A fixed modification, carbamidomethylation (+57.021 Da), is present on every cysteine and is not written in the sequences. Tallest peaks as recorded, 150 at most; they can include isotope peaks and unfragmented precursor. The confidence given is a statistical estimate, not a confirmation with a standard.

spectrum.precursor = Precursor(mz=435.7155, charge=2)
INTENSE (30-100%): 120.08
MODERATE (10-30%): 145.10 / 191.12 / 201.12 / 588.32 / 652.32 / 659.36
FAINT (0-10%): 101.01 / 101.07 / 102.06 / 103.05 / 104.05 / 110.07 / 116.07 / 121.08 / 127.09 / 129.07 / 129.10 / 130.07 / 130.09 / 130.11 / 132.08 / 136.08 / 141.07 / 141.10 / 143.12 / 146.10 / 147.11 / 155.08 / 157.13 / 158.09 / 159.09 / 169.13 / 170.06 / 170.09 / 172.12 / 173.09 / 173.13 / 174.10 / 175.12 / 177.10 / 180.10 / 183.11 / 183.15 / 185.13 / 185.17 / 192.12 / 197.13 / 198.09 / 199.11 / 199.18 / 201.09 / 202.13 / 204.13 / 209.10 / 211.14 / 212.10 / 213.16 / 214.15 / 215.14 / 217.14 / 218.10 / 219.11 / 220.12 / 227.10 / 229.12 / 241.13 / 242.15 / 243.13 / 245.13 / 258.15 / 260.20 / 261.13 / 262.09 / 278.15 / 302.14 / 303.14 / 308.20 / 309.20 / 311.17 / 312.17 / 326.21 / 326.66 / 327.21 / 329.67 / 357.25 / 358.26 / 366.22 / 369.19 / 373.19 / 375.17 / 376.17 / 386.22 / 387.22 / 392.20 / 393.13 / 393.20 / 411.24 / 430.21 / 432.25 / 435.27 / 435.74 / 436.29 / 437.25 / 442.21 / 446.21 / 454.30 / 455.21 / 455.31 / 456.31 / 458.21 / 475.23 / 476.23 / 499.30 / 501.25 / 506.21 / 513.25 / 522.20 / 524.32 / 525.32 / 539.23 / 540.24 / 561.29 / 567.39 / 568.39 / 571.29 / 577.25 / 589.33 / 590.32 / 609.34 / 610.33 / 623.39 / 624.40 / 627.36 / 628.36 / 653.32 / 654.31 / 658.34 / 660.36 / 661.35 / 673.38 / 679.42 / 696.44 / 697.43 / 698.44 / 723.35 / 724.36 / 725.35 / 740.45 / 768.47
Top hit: FALM(ox)NMK, 0.99
Formula: C38H63N9O10S2
Explained intensity: 58%
Bonds covered: 6 of 6
Neutral mass: 869.416 Da
Residues whose order the peaks leave open: none
Fragment annotation: 147.11 -> y1, 278.15 -> y2, 392.20 -> y3, 539.23 -> y4, 652.32 -> y5, 326.66 -> y5++, 723.35 -> y6, 219.11 -> b2, 129.10 -> y1-H2O, 130.09 -> y1-NH3, 261.13 -> y2-NH3, 375.17 -> y3-NH3, 475.23 -> y4-CH4SO, 522.20 -> y4-NH3, 588.32 -> y5-CH4SO, 659.36 -> y6-CH4SO, 191.12 -> a2, 157.13 -> int(AL-CO), 185.13 -> int(AL), 262.09 -> int(M(ox)N), 393.13 -> int(M(ox)NM), 446.21 -> int(ALM(ox)N), 506.21 -> int(LM(ox)NM), 104.05 -> imm. M, 120.08 -> imm. F, 121.08 -> imm. F iso1, 130.11 -> y1-H2O iso1, 192.12 -> a2 iso1, 220.12 -> b2 iso1, 393.20 -> y3 iso1, 476.23 -> y4-CH4SO iso1, 540.24 -> y4 iso1, 589.33 -> y5-CH4SO iso1, 590.32 -> y5-CH4SO iso2, 653.32 -> y5 iso1, 660.36 -> y6-CH4SO iso1, 724.36 -> y6 iso1

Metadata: The sample is from Homo sapiens. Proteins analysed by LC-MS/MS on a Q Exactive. Conditions of this sample: method: Q Exactive, LC-MS/MS. Cleaved with trypsin. These are HCD spectra.